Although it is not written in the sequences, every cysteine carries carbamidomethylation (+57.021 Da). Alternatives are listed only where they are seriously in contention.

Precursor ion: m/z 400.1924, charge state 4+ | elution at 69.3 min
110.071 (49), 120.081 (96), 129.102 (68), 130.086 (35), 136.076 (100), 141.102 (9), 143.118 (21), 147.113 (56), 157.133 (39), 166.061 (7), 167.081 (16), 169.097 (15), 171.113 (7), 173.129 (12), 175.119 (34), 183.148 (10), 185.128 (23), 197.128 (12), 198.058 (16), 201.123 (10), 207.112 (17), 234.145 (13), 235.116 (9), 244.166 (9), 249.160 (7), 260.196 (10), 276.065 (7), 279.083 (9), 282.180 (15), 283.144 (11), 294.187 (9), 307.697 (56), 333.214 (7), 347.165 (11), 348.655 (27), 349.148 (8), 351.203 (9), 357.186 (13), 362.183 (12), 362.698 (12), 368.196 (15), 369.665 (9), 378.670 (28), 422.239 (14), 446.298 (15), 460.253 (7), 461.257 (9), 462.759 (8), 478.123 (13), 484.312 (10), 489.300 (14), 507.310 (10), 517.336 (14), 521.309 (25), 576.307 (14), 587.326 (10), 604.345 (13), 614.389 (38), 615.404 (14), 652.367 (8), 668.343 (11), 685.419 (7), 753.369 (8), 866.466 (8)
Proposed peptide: DCDSPVSLHHGVFK (prob. 0.99)
Matched intensity: 30%
Residues whose order the peaks leave open: D1-C2, D3-S4, P5-V6, S7-L8, H10-G11, V12-F13
Annotation:
110.071 49 H immonium
120.081 96 F immonium
129.102 68 y1-H2O
130.086 35 y1-NH3
136.076 100 unknown
141.102 9 unknown
143.118 21 unknown
147.113 56 y1
157.133 39 unknown
166.061 7 unknown
167.081 16 unknown
169.097 15 unknown
171.113 7 unknown
173.129 12 unknown
175.119 34 unknown
183.148 10 unknown
185.128 23 unknown
197.128 12 y3 2+
198.058 16 unknown
201.123 10 unknown
207.112 17 unknown
234.145 13 unknown
235.116 9 unknown
244.166 9 unknown
249.160 7 unknown
260.196 10 unknown
276.065 7 b2
279.083 9 unknown
282.180 15 unknown
283.144 11 unknown
294.187 9 unknown
307.697 56 unknown
333.214 7 unknown
347.165 11 unknown
348.655 27 unknown
349.148 8 unknown
351.203 9 unknown
357.186 13 unknown
362.183 12 unknown
362.698 12 y6 2+
368.196 15 unknown
369.665 9 unknown
378.670 28 unknown
422.239 14 unknown
446.298 15 unknown
460.253 7 unknown
461.257 9 unknown
462.759 8 y8 2+
478.123 13 b4
484.312 10 unknown
489.300 14 unknown
507.310 10 unknown
517.336 14 unknown
521.309 25 unknown
576.307 14 unknown
587.326 10 y5
604.345 13 unknown
614.389 38 unknown
615.404 14 unknown
652.367 8 unknown
668.343 11 unknown
685.419 7 unknown
753.369 8 unknown
866.466 8 unknown

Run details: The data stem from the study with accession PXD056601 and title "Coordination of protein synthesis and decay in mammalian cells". In terms of species, the sample is from Mus musculus. Peptides were produced with trypsin as the protease. Fragmentation: HCD; instrument: Orbitrap Exploris 480.